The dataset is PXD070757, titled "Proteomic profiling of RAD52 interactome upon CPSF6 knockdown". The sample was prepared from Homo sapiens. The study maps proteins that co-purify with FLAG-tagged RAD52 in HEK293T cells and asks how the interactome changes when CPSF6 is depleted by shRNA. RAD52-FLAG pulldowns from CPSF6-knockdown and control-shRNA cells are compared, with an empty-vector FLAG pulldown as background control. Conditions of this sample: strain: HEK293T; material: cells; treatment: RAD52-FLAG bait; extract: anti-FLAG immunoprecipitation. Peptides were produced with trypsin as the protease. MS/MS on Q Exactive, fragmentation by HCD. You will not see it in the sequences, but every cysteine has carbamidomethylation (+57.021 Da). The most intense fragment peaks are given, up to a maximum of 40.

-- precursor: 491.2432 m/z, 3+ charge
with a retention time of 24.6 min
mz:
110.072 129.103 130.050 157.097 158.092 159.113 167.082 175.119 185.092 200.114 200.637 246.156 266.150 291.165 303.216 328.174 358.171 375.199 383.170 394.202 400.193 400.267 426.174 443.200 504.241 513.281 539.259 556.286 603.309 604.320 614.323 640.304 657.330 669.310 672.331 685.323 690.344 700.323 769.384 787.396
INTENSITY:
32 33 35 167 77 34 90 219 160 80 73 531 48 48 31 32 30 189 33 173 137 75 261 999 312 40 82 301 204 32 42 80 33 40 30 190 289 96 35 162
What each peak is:
y1: 175.119
y2: 246.156
y3: 375.199
y4: 504.241
y5: 603.309
y6: 690.344
y7: 787.396
y7^2+: 394.202
b1: 200.114
b2: 328.174
b3: 443.200
b4: 556.286
b5: 685.323
y1-NH3: 158.092
y3-NH3: 358.171
y6-H2O: 672.331
y7-H2O: 769.384
b3-NH3: 426.174
b4-NH3: 539.259
b11-H2O^2+: 640.304
a5: 657.330
PS-CO internal: 157.097
PS-H2O internal: 167.082
PS internal: 185.092
Leading candidate: (+43.01)-RQDLEPSVEEAR
ID confidence: high
Elemental formula: C59H98N20O24
Calculated mass: 1470.7063 Da
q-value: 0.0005
Source protein: DNA repair protein RAD52 homolog (RAD52, P43351)
Location: 193-204
Residues the ladder does not order: none